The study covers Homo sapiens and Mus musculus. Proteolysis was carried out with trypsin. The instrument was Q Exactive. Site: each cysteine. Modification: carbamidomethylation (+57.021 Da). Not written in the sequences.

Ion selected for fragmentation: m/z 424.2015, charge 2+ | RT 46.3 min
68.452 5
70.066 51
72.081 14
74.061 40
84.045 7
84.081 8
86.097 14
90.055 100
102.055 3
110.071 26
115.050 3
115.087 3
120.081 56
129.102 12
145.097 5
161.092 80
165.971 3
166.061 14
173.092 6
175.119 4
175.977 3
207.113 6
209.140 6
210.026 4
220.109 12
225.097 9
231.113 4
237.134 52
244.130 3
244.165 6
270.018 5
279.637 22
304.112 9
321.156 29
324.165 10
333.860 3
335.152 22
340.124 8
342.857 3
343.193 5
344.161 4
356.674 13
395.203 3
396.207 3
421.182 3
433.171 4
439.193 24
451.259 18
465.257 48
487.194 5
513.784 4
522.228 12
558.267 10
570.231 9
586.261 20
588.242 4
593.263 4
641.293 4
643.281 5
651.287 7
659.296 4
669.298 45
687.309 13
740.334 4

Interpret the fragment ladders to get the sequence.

Precursor at m/z 424.2015 and 2+, hence neutral mass 846.388 Da.

With a proton (1.007) as the starting point, the b ladder from the N-terminus reads:
b2 237.134: +236.127 = possibly H + V (order not shown)
b3 324.165: +87.031 = S
b4 439.193: +115.028 = D
b5 586.261: +147.068 = F
b6 687.309: +101.048 = T
What is left from the last b ion to MH+ less water: 142.08 = perhaps A + A

The steps fix [gap 236.127]SDFT[gap 142.08], where a mass stands for residues that they leave open.

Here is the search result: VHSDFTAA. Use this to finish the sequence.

- VH: calculated 236.127, observed 236.127
- AA: calculated 142.074, observed 142.08
Total: 846.387 Da calculated, 846.388 Da from the precursor.

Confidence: high, 99%
Fragment annotation: y1 = 90.06, y2 = 161.09, b2 = 237.13, b3 = 324.17, b4 = 439.19, b5 = 586.26, b6 = 687.31, b6 2+ = 344.16, y3-H2O = 244.13, b4-H2O = 421.18, b6-H2O = 669.30, b6-H2O 2+ = 335.15, b7-H2O = 740.33, a2 = 209.14, a5 = 558.27, int. TA-CO = 145.10, int. TA = 173.09, int. HS = 225.10, int. HSD = 340.12, int. HSDF = 487.19, immonium V = 72.08, immonium T = 74.06, immonium H = 110.07, immonium F = 120.08